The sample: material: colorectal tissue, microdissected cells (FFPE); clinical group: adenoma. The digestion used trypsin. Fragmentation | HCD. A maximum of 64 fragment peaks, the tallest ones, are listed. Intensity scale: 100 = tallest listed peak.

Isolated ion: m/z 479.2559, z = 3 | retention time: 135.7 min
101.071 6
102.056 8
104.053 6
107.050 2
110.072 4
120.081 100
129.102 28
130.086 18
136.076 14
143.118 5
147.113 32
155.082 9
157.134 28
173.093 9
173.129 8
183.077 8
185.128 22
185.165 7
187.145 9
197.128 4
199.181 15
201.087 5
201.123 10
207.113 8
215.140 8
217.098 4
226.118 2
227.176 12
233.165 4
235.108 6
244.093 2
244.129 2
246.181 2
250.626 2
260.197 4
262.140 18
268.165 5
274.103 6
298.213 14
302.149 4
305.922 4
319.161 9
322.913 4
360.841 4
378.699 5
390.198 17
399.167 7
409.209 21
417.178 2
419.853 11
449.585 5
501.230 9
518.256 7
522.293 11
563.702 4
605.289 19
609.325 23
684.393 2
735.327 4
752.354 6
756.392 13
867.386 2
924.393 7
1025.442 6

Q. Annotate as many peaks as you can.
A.
- y1 +K, 147.113
- y2 +N[Deamidated], 262.140
- y3 +G, 319.161
- y4 +A, 390.198
- y5 +Q, 518.256
- y6 +S, 605.289
- y7 +F, 752.354
- y8 +D, 867.386
- b2 +AL, 185.128
- b3 +L, 298.213
- b7, 684.393
- y1-18, 129.102
- y1-17, 130.086
- y2-18, 244.129
- y5-17, 501.230
- y7-17, 735.327
- a2, 157.134
- int LT-28, 187.145
- int LT-18, 197.128
- int LL-28, 199.181
- int FS-28, 207.113
- int LT, 215.140
- int FS-18, 217.098
- int LL, 227.176
- int FS, 235.108
- int AGN[Deamidated], 244.093
- int TGD, 274.103
- immonium Q, 101.071
- immonium F, 120.081

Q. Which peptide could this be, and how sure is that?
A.
1. ALLLTGDFSQAGN[Deamidated]K [very likely, 90%]

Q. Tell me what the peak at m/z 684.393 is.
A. You are looking at b7 at m/z 684.393, which corresponds to the first 7 residues (ALLLTGD), charge 1+.

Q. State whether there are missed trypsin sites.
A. No missed cleavages.